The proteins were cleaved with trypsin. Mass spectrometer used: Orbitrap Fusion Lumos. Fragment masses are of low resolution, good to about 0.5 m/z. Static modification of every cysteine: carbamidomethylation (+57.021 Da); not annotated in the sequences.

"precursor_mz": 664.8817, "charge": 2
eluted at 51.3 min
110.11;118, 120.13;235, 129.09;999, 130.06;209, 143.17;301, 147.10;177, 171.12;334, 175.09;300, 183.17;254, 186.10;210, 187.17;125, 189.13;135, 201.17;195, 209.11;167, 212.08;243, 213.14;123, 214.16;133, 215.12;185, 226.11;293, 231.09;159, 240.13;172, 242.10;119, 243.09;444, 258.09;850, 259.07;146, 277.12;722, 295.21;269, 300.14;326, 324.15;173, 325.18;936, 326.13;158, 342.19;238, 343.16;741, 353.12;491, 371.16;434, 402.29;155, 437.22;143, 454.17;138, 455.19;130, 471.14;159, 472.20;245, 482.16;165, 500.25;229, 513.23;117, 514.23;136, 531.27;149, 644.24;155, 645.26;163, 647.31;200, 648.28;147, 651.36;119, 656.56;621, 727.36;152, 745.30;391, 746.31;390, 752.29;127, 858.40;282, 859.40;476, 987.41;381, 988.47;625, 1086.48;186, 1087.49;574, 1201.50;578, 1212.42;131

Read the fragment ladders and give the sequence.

From precursor m/z 664.8817 and charge 2+, the neutral mass comes to 1327.749 Da.

Here is the y series, read from the C-terminus and starting from water plus a proton (19.018):
y1 175.09: +156.07 = R
y3 402.29: +227.20 = possibly A + R, or K/Q + V, or L/I + N (order not shown)
y4 531.27: +128.98 = E
y5 644.24: +112.97 = L/I
y6 745.30: +101.06 = T
y7 858.40: +113.10 = L/I
y8 987.41: +129.01 = E
y9 1086.48: +99.07 = V
The last y ion falls 242.28 short of MH+, which corresponds to possibly E + L/I, or K/Q + N (order not shown)

From the N-terminus, the b series, with one proton (1.007) as its origin:
b2 243.09: +242.08 = possibly E + L/I, or K/Q + N (order not shown)
b3 342.19: +99.10 = V
b4 471.14: +128.95 = E

Combined: [242.08]VELTLE[227.20]R. These steps give only the mass of each gap. Mass does not tell L from I, so L stands for either.

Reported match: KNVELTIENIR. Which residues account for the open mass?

Gap 242.08 -> KN (242.138)
Gap 227.20 -> NI (227.127)
Total: 1327.746 Da calculated, 1327.749 Da from the precursor.

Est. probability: 99%
Marked peaks: 175.09: y1 | 402.29: y3 | 531.27: y4 | 644.24: y5 | 745.30: y6 | 858.40: y7 | 987.41: y8 | 1086.48: y9 | 243.09: b2 | 342.19: b3 | 471.14: b4 | 343.16: b6 2+ | 513.23: y4-H2O | 514.23: y4-NH3 | 727.36: y6-H2O | 226.11: b2-NH3 | 324.15: b3-H2O | 325.18: b3-NH3 | 454.17: b4-NH3 | 215.12: a2